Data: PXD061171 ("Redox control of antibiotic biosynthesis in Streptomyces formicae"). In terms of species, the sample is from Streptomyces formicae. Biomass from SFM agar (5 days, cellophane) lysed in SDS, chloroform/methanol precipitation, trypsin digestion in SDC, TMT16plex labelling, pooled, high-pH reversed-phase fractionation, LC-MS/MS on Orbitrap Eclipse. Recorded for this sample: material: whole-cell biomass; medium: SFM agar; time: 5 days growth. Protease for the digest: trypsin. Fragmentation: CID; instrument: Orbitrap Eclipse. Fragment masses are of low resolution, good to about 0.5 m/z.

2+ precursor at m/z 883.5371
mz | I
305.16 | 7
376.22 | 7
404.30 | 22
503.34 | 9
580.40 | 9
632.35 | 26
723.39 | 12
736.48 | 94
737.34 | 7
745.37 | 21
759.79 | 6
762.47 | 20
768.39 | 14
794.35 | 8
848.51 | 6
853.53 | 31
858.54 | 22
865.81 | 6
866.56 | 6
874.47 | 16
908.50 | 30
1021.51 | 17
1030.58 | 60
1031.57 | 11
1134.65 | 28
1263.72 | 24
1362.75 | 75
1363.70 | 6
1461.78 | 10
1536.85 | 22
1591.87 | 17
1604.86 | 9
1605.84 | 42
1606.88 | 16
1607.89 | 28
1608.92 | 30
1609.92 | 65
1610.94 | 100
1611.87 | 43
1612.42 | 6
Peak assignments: {"376.22": "a1", "404.30": "b1", "503.34": "b2", "632.35": "b3", "736.48": "y3", "737.34": "y3 isotope", "745.37": "b4", "858.54": "b5", "874.47": "prec-H2O++", "908.50": "y5", "1021.51": "y6", "1030.58": "b7", "1031.57": "b7 isotope", "1134.65": "y7", "1263.72": "y8", "1362.75": "y9", "1363.70": "y9 isotope", "1591.87": "b9"}
Proposed sequence: (+304.21)-VVELIGDK(+304.21)ER
Chance of being right: 0.99
PTMs: a TMTpro tag on the N-terminus and a TMTpro tag on K8; Chemical formula: C66[13C]14H138N16[15N]4O23; Calculated monoisotopic mass: 1765.0595 Da; Error: +0.1 ppm; Share of listed intensity explained: 50%; Cleavages seen: 7 of 9; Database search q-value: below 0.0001; Taxon: Streptomyces formicae; Measured neutral mass: 1765.060 Da; Order taken from the database: G6-D7, K8-E9